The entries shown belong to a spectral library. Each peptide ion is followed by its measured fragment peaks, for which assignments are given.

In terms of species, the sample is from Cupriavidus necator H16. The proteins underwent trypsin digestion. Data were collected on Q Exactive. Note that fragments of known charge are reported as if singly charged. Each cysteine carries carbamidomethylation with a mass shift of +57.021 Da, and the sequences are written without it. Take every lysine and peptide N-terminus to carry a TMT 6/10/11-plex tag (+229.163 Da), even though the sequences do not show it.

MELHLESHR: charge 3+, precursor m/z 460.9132
101.072 5
102.056 6 immonium E
110.072 100 immonium H
112.088 9 immonium R-NH3
115.088 4
116.072 5
120.082 14
132.082 5
133.087 12
136.077 16
143.119 20
158.093 12 y1-NH3
159.093 4
167.094 10
168.078 6
170.082 7
173.151 7
175.120 45 y1
177.103 11
183.150 7
186.154 5
193.098 9
198.077 18
211.145 5
230.172 55 tag ion
269.115 10
280.077 5
288.205 28
301.209 7
315.261 5
343.258 5
361.213 4 b1
376.278 44
386.262 7
395.206 4
399.212 7 y3
400.278 13
452.270 7
471.316 32
474.251 5
475.346 19
490.255 24 b2
528.254 10 y4
553.323 8
575.344 5 a3
579.371 8
588.295 6
588.430 9
603.336 19 b3
608.375 9
632.331 17
641.339 13 y5
652.391 5
685.484 9
695.407 9
712.405 7 a4
723.427 7
740.402 6 b4
765.529 5
778.396 4 y6
919.646 29
981.512 4
1193.607 5
1223.752 7
Certainty: 0.99

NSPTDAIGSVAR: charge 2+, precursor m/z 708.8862
101.072 3
102.056 2
110.072 4
112.088 4 immonium R-NH3
115.088 2
116.072 2
117.067 2
120.082 2
136.077 3
141.103 2
143.119 9
147.114 2
157.110 1 y1-H2O
158.093 4 y1-NH3
167.094 2
168.078 2
171.114 2
173.151 7
175.120 21 y1
185.093 2
186.154 5
193.099 2
213.089 1
217.120 2
226.119 2
229.130 3 y2-NH3
230.152 2
230.172 33 tag ion
246.158 2 y2
256.203 2
316.220 2 a1
329.240 2
344.216 11 b1
376.278 10
403.252 6 a2
408.212 3
431.248 8 b2
462.198 1
505.321 2
587.431 3
615.406 5
673.402 18 y7
687.427 2
726.366 2 b5-H2O
744.375 12 b5
815.412 8 b6
820.433 2
865.522 7
928.497 2 b7
977.561 6
985.521 2 b8
986.529 9 y10
994.565 3
1054.538 2 b9-H2O
1072.546 2 b9
1073.560 6 y11
1187.603 4
1242.645 2 b11
1244.624 5
1261.647 33
1372.745 2
1386.756 2
1398.744 9
1416.768 100 parent
Certainty: 0.99

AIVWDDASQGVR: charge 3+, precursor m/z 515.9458
101.072 8 immonium Q
102.056 9
110.072 20
112.088 17 immonium R-NH3
113.072 7
116.072 6
120.082 21
132.082 11
136.077 13
143.119 10
158.093 18 y1-NH3
159.078 7 int. AS
159.093 100 immonium W
167.094 13
170.061 12
173.151 9
175.120 47 y1
183.089 8
187.088 17
216.099 6 int. SQ
230.172 65 tag ion
231.063 6 int. DD
240.136 10
268.132 10
273.121 7 int. SQG
273.214 11 a1
285.089 12
288.205 10
301.209 50 b1
301.245 6
314.184 6 y3-NH3
329.241 9
331.211 20 y3
376.278 41
386.299 19 a2
400.116 8
414.294 98 b2
433.300 13
442.243 9 y4-NH3
442.325 6
456.296 6
459.270 13 y4
485.367 11 a3
489.363 11
504.337 11
513.362 86 b3
546.302 38 y5
617.339 32 y6
649.395 6
656.421 12
685.413 13
699.441 11 b4
727.456 8
732.366 27 y7
814.467 7 b5
847.393 22 y8
876.531 6
929.496 12 b6
1012.425 6
1030.436 12
1030.651 35
1391.725 6
1544.874 7
1546.845 9
Certainty: 0.99

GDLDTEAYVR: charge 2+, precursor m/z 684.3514
101.072 4
102.056 6 immonium E
110.072 10
112.088 7 immonium R-NH3
115.088 4
116.072 5
117.067 6
120.082 5
133.044 14
136.077 28 immonium Y
143.119 5
144.078 5
158.093 10 y1-NH3
167.094 7
169.098 4
173.151 5
175.120 48 y1
184.109 4
186.154 6
198.125 3
200.141 4
201.124 3
204.136 5
216.136 15
226.120 4
230.172 37 tag ion
235.145 4
244.131 8
257.162 6 y2-NH3
271.140 4
271.176 3
287.194 3 b1
288.205 22
315.168 6
343.254 3
345.199 3
359.031 6
376.278 10
402.223 17 b2
416.236 4
421.710 6
508.290 13 y4
516.301 4
518.258 3
544.295 31
570.306 20
615.368 5
630.332 21 b4
643.364 26
663.369 6
731.377 6 b5
738.380 19 y6
742.432 13
804.350 14
832.429 4 a6
860.422 15 b6
931.459 20 b7
966.492 9 y8
1094.523 8 b8
1138.537 4
1195.557 6
1213.585 41
1365.791 8
1367.702 100 parent
Certainty: 0.99